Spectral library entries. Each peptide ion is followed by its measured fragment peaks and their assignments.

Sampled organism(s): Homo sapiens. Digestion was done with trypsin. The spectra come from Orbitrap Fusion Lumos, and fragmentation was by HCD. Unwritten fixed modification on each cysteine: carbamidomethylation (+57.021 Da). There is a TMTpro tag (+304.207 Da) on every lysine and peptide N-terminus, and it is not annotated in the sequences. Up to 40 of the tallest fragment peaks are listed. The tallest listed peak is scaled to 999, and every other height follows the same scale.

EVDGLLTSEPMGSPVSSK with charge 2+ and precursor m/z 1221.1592
178.407 999
230.170 158
305.214 106 (intact tag)
434.257 431 (b1)
451.320 269 (y1)
533.326 209 (b2)
538.352 243 (y2)
625.384 604 (y3)
648.353 612 (b3)
705.374 174 (b4)
790.463 164 (a5)
818.458 526 (b5)
821.505 696 (y5)
908.537 169 (y6)
931.542 391 (b6)
965.559 220 (y7)
1014.580 83 (b7-H2O)
1015.584 84 (b7-H2O 13C)
1032.590 161 (b7)
1033.593 186 (b7 13C)
1102.614 101
1119.624 99 (b8)
1120.624 108 (b8 13C)
1193.652 533 (y9)
1194.655 807
1213.156 189
1230.655 150 (b9-H2O)
1231.657 222 (b9-H2O 13C)
1248.665 322 (b9)
1249.669 465 (b9 13C)
1323.696 88
1409.728 80 (y11)
1410.730 148
1411.731 149
1511.778 195
1621.812 88
1622.818 109
1624.862 83
1794.964 104
1795.968 131
Assignment confidence: confident

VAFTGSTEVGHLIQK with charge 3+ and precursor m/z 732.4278
110.071 507 (imm H)
167.093 84 (internal GH-CO)
178.405 999
178.412 969
195.088 122 (internal GH)
230.170 94
305.214 108 (intact tag)
308.172 99 (internal GHL)
404.283 204 (b1)
418.299 89
451.320 391 (y1)
471.807 123 (y5(2+))
475.320 128 (b2)
531.383 93
540.289 84
562.352 160 (y2-NH3)
579.379 494 (y2)
622.389 167 (b3)
681.870 249
692.463 627 (y3)
695.868 334 (b11(2+))
696.369 378 (b11(2+) 13C)
723.435 88 (b4)
752.410 110 (b12(2+))
752.912 219
780.459 75 (b5)
805.547 330 (y4)
831.526 82
867.489 104 (b6)
877.509 88
895.520 109
999.625 132 (y6)
1018.070 151
1020.074 92
1020.578 166
1097.578 203 (b8)
1196.649 171 (b9)
1202.670 83
1253.668 420 (b10)
1821.777 103
Assignment confidence: confident

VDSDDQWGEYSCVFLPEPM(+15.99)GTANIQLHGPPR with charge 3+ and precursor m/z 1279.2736
136.076 51 (imm Y)
138.055 121
159.092 59 (imm W)
178.407 999
178.413 120
186.076 22
199.788 22
204.086 88
274.092 26
369.225 24 (y3)
404.283 43 (b1)
426.245 65 (y4)
482.732 22
519.310 39 (b2)
563.305 41 (y5)
575.770 62
604.281 48
668.802 55
676.388 22 (y6)
720.888 37 (y14-CH4SO(2+))
752.887 87 (y14(2+))
804.448 40 (y7)
833.936 38
836.395 60 (b5)
866.437 35
929.632 29
964.454 197 (b6)
1102.609 31 (y10)
1150.534 102 (b7)
1173.106 22
1207.555 23 (b8)
1260.679 40 (y12)
1336.596 104 (b9)
1440.767 87 (y14-CH4SO)
1499.661 52 (b10)
1504.772 24 (y14)
1505.771 52
1666.866 145 (y16-CH4SO)
1730.860 83 (y16)
1822.023 51
Assignment confidence: confident

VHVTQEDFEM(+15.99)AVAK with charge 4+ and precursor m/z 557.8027
110.071 102 (imm H)
120.081 139 (imm F)
143.118 49
178.404 104
178.410 362
213.087 57
230.170 51
271.175 61 (b2(2+))
277.085 118 (internal EM(+15.99))
305.214 58 (intact tag)
323.225 90
371.232 44 (b4(2+))
401.704 34
404.283 81 (b1)
426.256 53 (b5-H2O(2+))
435.262 113 (b5(2+))
440.283 100
451.320 413 (y1)
470.922 55
491.583 58
499.784 144 (b6(2+))
521.354 52
522.357 999 (y2)
541.342 144 (b2)
548.292 68 (b7-H2O(2+))
548.968 39
616.833 196
621.426 149 (y3)
630.831 384 (b8(2+))
640.411 126 (b3)
681.355 72
686.346 64 (b9-H2O(2+))
692.463 80 (y4)
695.352 674 (b9(2+))
736.872 59
741.458 63 (b4)
759.867 35 (b10-H2O(2+))
768.870 201 (b10(2+))
998.558 39 (b6)
1113.585 72 (b7)
Assignment confidence: confident

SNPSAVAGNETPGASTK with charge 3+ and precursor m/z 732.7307
155.081 77 (internal PG)
178.408 999
226.118 105 (internal PGA)
301.114 51 (internal GNE)
327.130 43 (internal NET-H2O)
328.172 61
336.685 289
345.139 40 (internal NET)
372.152 46 (internal AGNE)
372.204 325
381.209 73
430.743 166
432.258 43
432.759 405 (y6(2+))
438.162 40
451.320 154 (y1)
505.292 44
506.289 220 (b2)
552.368 188 (y2)
616.315 160
639.400 369 (y3)
672.363 80 (b4-H2O)
690.375 111 (b4)
710.437 130 (y4)
743.401 76 (b5-H2O)
761.411 540 (b5)
767.458 190 (y5)
828.488 39
832.480 45 (a6)
860.480 433 (b6)
864.511 893 (y6)
929.742 57
931.517 260 (b7)
965.558 113 (y7)
988.538 88 (b8)
1102.581 76 (b9)
1231.623 67 (b10)
1304.681 48 (a11)
1332.672 94 (b11)
1822.248 96
Assignment confidence: confident